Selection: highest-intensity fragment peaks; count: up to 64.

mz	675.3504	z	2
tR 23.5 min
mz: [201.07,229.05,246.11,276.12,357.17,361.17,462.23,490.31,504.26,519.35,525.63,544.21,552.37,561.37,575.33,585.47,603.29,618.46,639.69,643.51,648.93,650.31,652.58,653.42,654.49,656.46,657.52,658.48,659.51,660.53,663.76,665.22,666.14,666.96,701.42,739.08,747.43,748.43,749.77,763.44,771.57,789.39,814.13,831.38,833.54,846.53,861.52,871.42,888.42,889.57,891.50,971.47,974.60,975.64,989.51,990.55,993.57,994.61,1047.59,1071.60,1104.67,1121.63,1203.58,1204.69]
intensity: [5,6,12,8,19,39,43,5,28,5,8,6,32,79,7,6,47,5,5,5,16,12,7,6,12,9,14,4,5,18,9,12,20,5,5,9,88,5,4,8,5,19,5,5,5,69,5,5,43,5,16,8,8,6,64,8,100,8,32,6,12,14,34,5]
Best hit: DLQFVE(+57.02)VTDVK
Estimated confidence: favoured, 75%
Peak annotations:
m/z 201.07: a2
m/z 229.05: b2
m/z 246.11: y2
m/z 357.17: b3
m/z 361.17: y3
m/z 462.23: y4
m/z 504.26: b4
m/z 544.21: y5-NH3
m/z 561.37: y5
m/z 575.33: a5
m/z 603.29: b5
m/z 666.14: p-H2O++
m/z 747.43: y6
m/z 748.43: y6 M+1
m/z 789.39: b6
m/z 846.53: y7
m/z 871.42: b7-NH3
m/z 888.42: b7
m/z 889.57: b7 M+1
m/z 971.47: b8-H2O
m/z 989.51: b8
m/z 990.55: b8 M+1
m/z 993.57: y8
m/z 994.61: y8 M+1
m/z 1104.67: b9 or y9-NH3
m/z 1121.63: y9
m/z 1203.58: b10
m/z 1204.69: b10 M+1

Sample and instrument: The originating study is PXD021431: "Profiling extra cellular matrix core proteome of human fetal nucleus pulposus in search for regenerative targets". In terms of species, the sample is from Homo sapiens. About 200 mg nucleus pulposus tissue extracted with RIPA and 2% SDS buffers, organic-solvent cleanup, 10% SDS-PAGE pre-fractionation, in-gel tryptic digestion, label-free ESI-LC-MS/MS on an LTQ Orbitrap Velos. Sample conditions: material: nucleus pulposus tissue; extract: total protein (RIPA and 2% SDS), SDS-PAGE pre-fractionated. Digestion: trypsin. Acquisition: CID on LTQ Orbitrap Velos. Fragments were measured at unit resolution, so match them within 0.5 m/z.